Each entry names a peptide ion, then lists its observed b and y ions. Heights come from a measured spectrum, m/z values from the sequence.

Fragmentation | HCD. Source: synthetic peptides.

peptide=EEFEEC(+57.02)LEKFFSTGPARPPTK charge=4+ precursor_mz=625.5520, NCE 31
147.1128=25.3 "y1"
259.0925=54.1 "b2"
345.2133=2.6 "y3"
383.7321=75.9 "y7(2+)"
386.8804=2.6 "y11(3+)"
406.1609=19.3 "b3"
412.2429=65.0 "y8(2+)"
442.2660=34.1 "y4"
462.7667=41.1 "y9(2+)"
478.6015=12.0 "y13(3+)"
506.2827=55.2 "y10(2+)"
521.6157=2.7 "y14(3+)"
559.3104=10.1 "y15(3+)"
579.8170=37.5 "y11(2+)"
598.3671=12.0 "y5"
612.6539=39.5 "y16(3+)"
653.3511=29.1 "y12(2+)"
655.6682=49.3 "y17(3+)"
669.4042=13.3 "y6"
698.6823=35.5 "y18(3+)"
717.3986=25.9 "y13(2+)"
747.7051=38.8 "y19(3+)"
766.4570=100.0 "y7"
781.9199=31.0 "y14(2+)"
823.4785=82.0 "y8"
838.4620=29.4 "y15(2+)"
918.4773=27.6 "y16(2+)"
924.5261=34.2 "y9"
982.9986=21.7 "y17(2+)"
1011.5582=38.3 "y10"
1047.5199=7.8 "y18(2+)"
1158.6266=10.8 "y11"
1305.6949=4.0 "y12"

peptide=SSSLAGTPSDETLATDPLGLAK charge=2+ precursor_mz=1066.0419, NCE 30
218.1499=10.7 "y2"
262.1034=100.0 "b3"
375.1874=28.7 "b4"
388.2554=8.4 "y4"
446.2245=7.6 "b5"
598.3923=84.3 "y6"
604.2937=10.1 "b7"
713.4192=10.7 "y7"
764.3987=23.2 "y15(2+)"
885.5040=13.8 "y9"
998.5881=10.3 "y10"
1228.6783=10.8 "y12"
1343.7053=10.9 "y13"
1430.7373=12.6 "y14"
1527.7900=90.2 "y15"
1628.8378=11.6 "y16"
1685.8593=14.8 "y17"

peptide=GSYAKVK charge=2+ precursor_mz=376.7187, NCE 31
145.0608=25.2 "b2"
147.1128=50.6 "y1"
246.1812=40.3 "y2"
304.6920=31.5 "y5(2+)"
308.1241=5.8 "b3"
348.2080=27.7 "y6(2+)"
374.2762=27.8 "y3"
445.3133=100.0 "y4"
608.3766=58.9 "y5"

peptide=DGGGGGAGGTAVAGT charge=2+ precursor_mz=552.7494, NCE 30
120.0655=100.0 "y1"
173.0557=35.9 "b2"
177.0870=96.7 "y2"
230.0771=39.9 "b3"
248.1241=23.3 "y3"
287.0986=37.0 "b4"
344.1201=21.1 "b5"
347.1925=8.4 "y4"
401.1415=18.2 "b6"
472.1786=39.9 "b7"
529.2001=10.6 "b8"
586.2216=7.6 "b9"
758.3064=70.1 "b11"
857.3748=64.0 "b12"
928.4119=17.2 "b13"
985.4333=6.0 "b14"

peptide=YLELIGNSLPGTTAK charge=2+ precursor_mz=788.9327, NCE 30
147.1128=15.3 "y1"
277.1547=43.9 "b2"
406.1973=54.7 "b3"
519.2813=44.6 "b4"
574.3195=89.4 "y6"
650.8590=7.9 "y13(2+)"
687.4036=12.0 "y7"
774.4356=10.2 "y8"
888.4785=25.0 "y9"
945.5000=100.0 "y10"
1058.5841=48.0 "y11"
1171.6681=16.0 "y12"

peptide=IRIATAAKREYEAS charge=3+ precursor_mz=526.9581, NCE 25
106.0499=53.4 "y1"
177.0870=42.0 "y2"
270.1924=2.2 "b2"
278.1843=2.9 "b5(2+)"
306.1296=2.8 "y3"
313.7029=4.2 "b6(2+)"
349.2214=4.2 "b7(2+)"
383.2765=1.2 "b3"
441.7194=3.1 "y7(2+)"
454.3136=3.7 "b4"
469.1929=1.2 "y4"
512.7565=2.5 "y9(2+)"
555.3613=8.5 "b5"
555.8408=12.0 "b10(2+)"
563.2804=1.5 "y10(2+)"
626.3984=13.7 "b6"
637.3724=17.9 "b11(2+)"
655.3409=4.3 "y12(2+)"
697.4355=7.3 "b7"
701.8937=99.2 "b12(2+)"
737.4122=100.0 "b13(2+)"
754.3366=4.0 "y6"
882.4316=2.9 "y7"
953.4687=1.3 "y8"

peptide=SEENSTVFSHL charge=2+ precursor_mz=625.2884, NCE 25
132.1019=5.3 "y1"
217.0819=100.0 "b2"
269.1608=13.0 "y2"
346.1245=30.0 "b3"
356.1928=25.4 "y3"
460.1674=12.9 "b4"
503.2613=79.1 "y4"
517.2511=13.5 "y9(2+)"
547.1995=12.8 "b5"
581.7724=2.6 "y10(2+)"
602.3297=35.6 "y5"
648.2471=3.4 "b6"
703.3774=41.8 "y6"
747.3156=5.9 "b7"
790.4094=49.0 "y7"
894.3840=1.7 "b8"
904.4523=62.4 "y8"
1033.4949=73.3 "y9"

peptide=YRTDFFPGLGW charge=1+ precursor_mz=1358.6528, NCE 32
262.1186=8.8 "y2"
320.1717=5.6 "b2"
421.2194=7.0 "b3"
529.2769=75.7 "y5"
536.2463=100.0 "b4"
676.3453=14.9 "y6"
683.3148=16.9 "b5"
830.3832=23.7 "b6"
1154.5629=10.9 "b10"

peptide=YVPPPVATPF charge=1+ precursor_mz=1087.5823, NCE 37
166.0863=6.6 "y1"
263.1390=66.1 "y2"
364.1867=11.9 "y3"
457.2445=4.4 "b4"
631.3450=10.8 "y6"
728.3978=100.0 "y7"
825.4505=46.8 "y8"

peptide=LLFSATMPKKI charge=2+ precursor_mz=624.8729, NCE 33
132.1019=6.7 "y1"
227.1754=75.7 "b2"
260.1969=30.2 "y2"
374.2438=5.0 "b3"
388.2918=5.7 "y3"
394.7386=2.1 "y7(2+)"
438.2546=5.4 "y8(2+)"
461.2758=2.7 "b4"
485.3446=89.0 "y4"
511.7888=24.2 "y9(2+)"
568.3308=10.3 "y10(2+)"
616.3851=14.3 "y5"
717.4327=23.7 "y6"
788.4698=30.0 "y7"
875.5019=67.7 "y8"
1022.5703=100.0 "y9"
1117.6438=2.4 "b10"
1135.6544=10.8 "y10"